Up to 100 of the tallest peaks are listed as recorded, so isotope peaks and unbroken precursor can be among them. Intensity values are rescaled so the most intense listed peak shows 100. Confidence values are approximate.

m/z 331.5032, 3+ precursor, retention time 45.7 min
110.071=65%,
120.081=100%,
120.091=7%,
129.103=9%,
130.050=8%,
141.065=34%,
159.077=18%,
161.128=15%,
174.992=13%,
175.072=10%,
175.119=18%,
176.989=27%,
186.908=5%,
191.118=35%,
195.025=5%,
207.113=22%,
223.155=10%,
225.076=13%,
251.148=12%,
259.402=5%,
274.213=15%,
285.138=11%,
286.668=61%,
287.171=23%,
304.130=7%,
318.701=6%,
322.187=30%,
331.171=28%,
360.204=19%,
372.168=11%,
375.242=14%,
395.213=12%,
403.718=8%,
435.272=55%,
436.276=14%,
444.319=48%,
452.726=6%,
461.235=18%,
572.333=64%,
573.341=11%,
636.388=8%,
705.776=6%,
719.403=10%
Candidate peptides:
1) ADSFHIFR, 0.99
Modified residues: none
Formula: C46H65N13O12
Calculated monoisotopic mass: 991.4876 Da
Precursor error: +0.2 ppm
Explained intensity: 62%
Observed mass: 991.488 Da
Residues the ladder does not order: none
Peak assignments: 110.071 -> immonium H, 120.081 -> immonium F, 159.077 -> a2, 175.119 -> y1, 223.155 -> internal-HI-28, 251.148 -> internal-HI, 286.668 -> y4^2+, 287.171 -> y4^2+ M+1, 322.187 -> y2, 360.204 -> y5^2+, 372.168 -> internal-SFH, 395.213 -> y6-17^2+, 403.718 -> y6^2+, 435.272 -> y3, 436.276 -> y3 M+1, 452.726 -> y7-17^2+, 461.235 -> y7^2+, 572.333 -> y4, 573.341 -> y4 M+1, 719.403 -> y5

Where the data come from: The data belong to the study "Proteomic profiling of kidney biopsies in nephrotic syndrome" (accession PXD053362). Species of origin: Homo sapiens. Sample details: material: laser-microdissected kidney biopsy tissue (FFPE); clinical group: idiopathic nephrotic syndrome. Protease used: trypsin. Data were collected with HCD fragmentation on Orbitrap Exploris 480.